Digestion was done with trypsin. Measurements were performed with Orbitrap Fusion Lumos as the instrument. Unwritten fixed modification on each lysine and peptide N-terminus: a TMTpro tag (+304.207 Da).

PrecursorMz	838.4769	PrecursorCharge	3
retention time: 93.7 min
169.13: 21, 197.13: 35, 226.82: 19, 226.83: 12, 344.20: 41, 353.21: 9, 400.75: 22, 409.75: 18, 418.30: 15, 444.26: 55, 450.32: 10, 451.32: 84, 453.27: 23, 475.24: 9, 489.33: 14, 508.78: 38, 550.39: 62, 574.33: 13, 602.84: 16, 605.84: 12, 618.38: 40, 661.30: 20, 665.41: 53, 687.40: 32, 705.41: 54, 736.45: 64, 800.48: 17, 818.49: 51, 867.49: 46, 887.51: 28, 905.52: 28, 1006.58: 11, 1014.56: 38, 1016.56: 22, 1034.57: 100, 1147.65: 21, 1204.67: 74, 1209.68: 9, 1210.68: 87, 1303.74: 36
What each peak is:
451.32: y1 +K
550.39: y2 +V
665.41: y3 +D
736.45: y4 +A
867.49: y5 +M
1014.56: y6 +F
1210.68: y8 +PV
605.84: y8(2+)
418.30: b1 +L
489.33: b2 +A
618.38: b3 +E
705.41: b4 +S
818.49: b5 +L
905.52: b6 +S
1034.57: b7 +E
1147.65: b8 +I
1204.67: b9 +G
1303.74: b10 +V
687.40: b4-18
800.48: b5-18
887.51: b6-18
1016.56: b7-18
1006.58: a7
169.13: int VP-28
197.13: int VP
344.20: int PVF
475.24: int PVFM
661.30: int PVFMAD
First choice: LAESLSEIGVPVFMADVK, confident
Molecular formula: C102[13C]14H191N21[15N]4O33S
Calculated mass: 2512.4108 Da
Explained intensity: 82%
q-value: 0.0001